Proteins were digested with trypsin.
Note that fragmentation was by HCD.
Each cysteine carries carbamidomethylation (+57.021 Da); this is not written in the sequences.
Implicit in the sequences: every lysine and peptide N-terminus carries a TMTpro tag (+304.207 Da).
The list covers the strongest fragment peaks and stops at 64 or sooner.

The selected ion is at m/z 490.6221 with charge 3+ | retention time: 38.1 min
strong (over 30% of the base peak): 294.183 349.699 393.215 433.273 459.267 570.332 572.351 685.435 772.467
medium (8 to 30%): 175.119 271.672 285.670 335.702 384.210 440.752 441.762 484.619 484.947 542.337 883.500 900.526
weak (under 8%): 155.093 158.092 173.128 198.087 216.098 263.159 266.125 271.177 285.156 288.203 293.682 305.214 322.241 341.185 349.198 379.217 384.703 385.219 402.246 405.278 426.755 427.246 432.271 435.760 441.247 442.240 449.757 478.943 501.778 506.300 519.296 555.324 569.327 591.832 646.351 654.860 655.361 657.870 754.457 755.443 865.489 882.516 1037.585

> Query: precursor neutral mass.
1468.844 Da, calculated as (m/z − 1.00728) × 3.

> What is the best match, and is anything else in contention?
QHQSLLGNIR
How sure: near certain

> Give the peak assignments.
* 175.119 = y1+
* 288.203 = y2+
* 402.246 = y3+
* 459.267 = y4+
* 572.351 = y5+
* 685.435 = y6+
* 772.467 = y7+
* 900.526 = y8+
* 1037.585 = y9+
* 519.296 = y9++
* 433.273 = b1+
* 570.332 = b2+
* 285.670 = b2++
* 349.699 = b3++
* 393.215 = b4++
* 449.757 = b5++
* 506.300 = b6++
* 591.832 = b8++
* 158.092 = y1-NH3+
* 271.177 = y2-NH3+
* 385.219 = y3-NH3+
* 442.240 = y4-NH3+
* 555.324 = y5-NH3+
* 754.457 = y7-H2O+
* 755.443 = y7-NH3+
* 882.516 = y8-H2O+
* 883.500 = y8-NH3+
* 441.762 = y8-H2O++
* 341.185 = b3-NH3++
* 384.210 = b4-H2O++
* 384.703 = b4-NH3++
* 440.752 = b5-H2O++
* 441.247 = b5-NH3++
* 405.278 = a1+
* 542.337 = a2+
* 484.619 = prec-H2O+++
* 484.947 = prec-NH3+++
* 198.087 = QS-H2O internal
* 216.098 = QS internal
* 266.125 = HQ internal
* 285.156 = LGN internal
* 305.214 = tag ion